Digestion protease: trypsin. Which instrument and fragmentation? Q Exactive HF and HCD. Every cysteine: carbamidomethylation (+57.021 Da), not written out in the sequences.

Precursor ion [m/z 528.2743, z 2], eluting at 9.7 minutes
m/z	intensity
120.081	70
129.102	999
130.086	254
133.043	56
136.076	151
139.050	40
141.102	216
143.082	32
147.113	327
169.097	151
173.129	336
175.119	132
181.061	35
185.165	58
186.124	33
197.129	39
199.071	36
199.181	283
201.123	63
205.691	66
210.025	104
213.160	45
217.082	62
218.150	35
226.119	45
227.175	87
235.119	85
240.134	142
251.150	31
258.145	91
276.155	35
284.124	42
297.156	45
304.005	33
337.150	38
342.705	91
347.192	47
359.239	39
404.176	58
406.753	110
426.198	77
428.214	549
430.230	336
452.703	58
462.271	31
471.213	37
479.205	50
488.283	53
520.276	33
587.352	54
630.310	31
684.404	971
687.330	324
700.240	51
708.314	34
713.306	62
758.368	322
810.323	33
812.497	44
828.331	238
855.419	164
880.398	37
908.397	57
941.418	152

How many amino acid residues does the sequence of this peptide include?
11 amino acid residues.

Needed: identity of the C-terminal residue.
The residue is lysine (K).

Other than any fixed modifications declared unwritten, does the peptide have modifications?
No modifications to list.

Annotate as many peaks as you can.
129.102 y(1)-H2O | 130.086 y(1)-NH3 | 147.113 y(1) | 173.129 a(2) | 201.123 b(2) | 226.119 internal PAG | 258.145 y(2)-H2O | 276.155 y(2) | 284.124 internal EPG | 297.156 internal PAGA | 426.198 internal PAGAE | 428.214 y(9)(2+) | 430.230 y(4) | 630.310 y(6) | 687.330 y(7) | 758.368 y(8) | 855.419 y(9)

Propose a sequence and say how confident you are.
1) SIPAGAEPGEK	0.99

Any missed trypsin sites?
There are none.

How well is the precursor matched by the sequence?
The error is +4.3 ppm, given a calculated m/z of 528.2720.

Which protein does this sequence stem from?
Jupiter microtubule associated homolog 2 (JPT2, Q9H910), residues 132 to 142.

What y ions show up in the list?
y1, y2, y4, y6, y7, y8 and y9.